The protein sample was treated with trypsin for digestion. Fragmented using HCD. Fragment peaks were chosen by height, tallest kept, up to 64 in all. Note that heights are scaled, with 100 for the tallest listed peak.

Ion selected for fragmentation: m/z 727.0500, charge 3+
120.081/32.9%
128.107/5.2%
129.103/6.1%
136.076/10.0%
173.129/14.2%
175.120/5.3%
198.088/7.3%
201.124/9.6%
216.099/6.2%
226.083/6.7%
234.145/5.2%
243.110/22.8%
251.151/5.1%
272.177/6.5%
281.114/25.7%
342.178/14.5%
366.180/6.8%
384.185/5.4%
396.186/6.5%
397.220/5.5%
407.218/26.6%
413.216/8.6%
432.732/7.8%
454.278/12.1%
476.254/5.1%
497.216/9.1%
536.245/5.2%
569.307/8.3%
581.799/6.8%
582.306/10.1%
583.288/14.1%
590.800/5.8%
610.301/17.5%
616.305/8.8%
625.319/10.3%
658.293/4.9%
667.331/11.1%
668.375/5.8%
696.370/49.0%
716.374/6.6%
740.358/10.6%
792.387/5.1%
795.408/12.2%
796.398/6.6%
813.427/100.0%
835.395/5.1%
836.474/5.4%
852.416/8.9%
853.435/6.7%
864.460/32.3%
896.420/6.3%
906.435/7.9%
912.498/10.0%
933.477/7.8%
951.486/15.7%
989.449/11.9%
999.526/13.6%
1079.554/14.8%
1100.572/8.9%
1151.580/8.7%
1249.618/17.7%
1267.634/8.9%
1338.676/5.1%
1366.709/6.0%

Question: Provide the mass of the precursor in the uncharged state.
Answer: From (m/z − 1.00728) × 3 we get 2178.128 Da.

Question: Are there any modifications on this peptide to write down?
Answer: Yes, modified as follows: cyclisation to pyroglutamate on the N-terminus.

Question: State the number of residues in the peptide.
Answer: Residues: 20.

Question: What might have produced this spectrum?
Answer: [-17.0265]-QEVSRIPASQTSVPFDHLGK - fairly high, 90%

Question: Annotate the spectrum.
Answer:
- imm(F), 120.081
- y1-H2O, 129.103
- int(SQ-H2O), 198.088
- int(SQ), 216.099
- int(HL), 251.151
- int(DHL), 366.180
- b7²⁺, 397.220
- y7²⁺, 407.218
- b8²⁺, 432.732
- y4, 454.278
- b9²⁺, 476.254
- int(PFDH), 497.216
- y5, 569.307
- b11-H2O²⁺, 581.799
- b5, 583.288
- b11²⁺, 590.800
- int(PFDHL), 610.301
- b12-H2O²⁺, 625.319
- a6, 668.375
- b6, 696.370
- y6, 716.374
- y7-H2O, 795.408
- y7-NH3, 796.398
- y7, 813.427
- b8, 864.460
- y8, 912.498
- b9-H2O, 933.477
- b9, 951.486
- y9, 999.526
- b10, 1079.554
- y10, 1100.572
- b12-H2O, 1249.618
- b12, 1267.634
- b13, 1366.709

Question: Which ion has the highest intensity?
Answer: The ion observed at m/z 813.427 is y7. It represents the last 7 residues (PFDHLGK), charge 1+.

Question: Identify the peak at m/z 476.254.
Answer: The peak at m/z 476.254 comes from b9²⁺, that is, the first 9 residues (QEVSRIPAS), charge 2+.